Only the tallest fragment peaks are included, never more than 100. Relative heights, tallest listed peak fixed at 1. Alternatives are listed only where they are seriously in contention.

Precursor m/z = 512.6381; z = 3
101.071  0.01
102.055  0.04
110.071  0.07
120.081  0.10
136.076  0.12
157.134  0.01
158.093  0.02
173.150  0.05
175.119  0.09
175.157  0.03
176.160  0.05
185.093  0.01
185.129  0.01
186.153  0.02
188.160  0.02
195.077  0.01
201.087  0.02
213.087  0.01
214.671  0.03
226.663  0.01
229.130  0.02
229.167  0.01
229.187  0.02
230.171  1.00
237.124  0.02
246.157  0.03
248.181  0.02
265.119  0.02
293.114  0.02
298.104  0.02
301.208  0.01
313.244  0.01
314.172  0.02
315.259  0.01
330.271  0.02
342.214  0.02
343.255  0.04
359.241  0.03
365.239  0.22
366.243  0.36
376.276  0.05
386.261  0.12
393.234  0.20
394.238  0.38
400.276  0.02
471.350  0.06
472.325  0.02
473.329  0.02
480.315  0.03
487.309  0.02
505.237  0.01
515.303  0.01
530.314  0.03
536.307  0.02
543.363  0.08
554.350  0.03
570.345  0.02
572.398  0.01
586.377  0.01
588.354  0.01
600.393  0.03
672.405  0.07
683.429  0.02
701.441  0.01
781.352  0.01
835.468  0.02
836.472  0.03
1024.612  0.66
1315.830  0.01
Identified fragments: 102.055 is imm. E, 136.076 is imm. Y, 158.093 is y1-NH3, 175.119 is y1, 229.130 is y2-NH3, 230.171 is tag ion, 246.157 is y2, 342.214 is y3-NH3, 359.241 is y3, 471.350 is b2, 472.325 is y4, 543.363 is y5, 572.398 is a3, 600.393 is b3, 672.405 is y6, 683.429 is b4-H2O, 701.441 is b4, 835.468 is y7
Plausible peptides: {"LK[TMT6plex]ETYEALLAR": "fairly confident, 90%"}
Modifications: a TMT 6/10/11-plex tag on K2
Molecular formula: C67[13C]4H119N16[15N]O20
Theoretical neutral mass: 1534.8922 Da
Intensity explained: 36%
Cleavages seen: 9 of 10
Protein: Structural maintenance of chromosomes protein 2 (SMC2, O95347)

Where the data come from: Source species: Homo sapiens. Experimental condition: strain: iPSC line with NKX2-1 GFP and SFTPC tdTomato reporters; material: iPSC-derived alveolar epithelial type 2 cells; genotype: doxycycline-inducible KRAS G12D in AAVS1; extract: whole proteome; tmt mix: doxycycline vs vehicle. The peptides come from proteins digested with trypsin. Note that the instrument was Q Exactive HF-X. The software merged each recognised isotope cluster into one peak at charge 1.